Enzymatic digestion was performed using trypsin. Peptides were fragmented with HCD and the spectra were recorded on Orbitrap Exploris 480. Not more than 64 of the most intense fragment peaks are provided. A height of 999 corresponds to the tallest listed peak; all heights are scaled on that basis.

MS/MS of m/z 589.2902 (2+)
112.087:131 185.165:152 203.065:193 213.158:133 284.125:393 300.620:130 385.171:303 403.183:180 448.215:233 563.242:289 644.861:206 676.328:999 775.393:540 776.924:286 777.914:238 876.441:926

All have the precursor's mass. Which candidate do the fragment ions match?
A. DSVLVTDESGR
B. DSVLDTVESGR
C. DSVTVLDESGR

Result: C, DSVTVLDESGR.

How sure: 0.99
Fragment annotation: {"imm R-NH3": 112.087, "internal VL-CO": 185.165, "b2": 203.065, "internal VL": 213.158, "b3-H2O": 284.125, "b4-H2O": 385.171, "b4": 403.183, "y4": 448.215, "y5": 563.242, "y6": 676.328, "y7": 775.393, "y8": 876.441}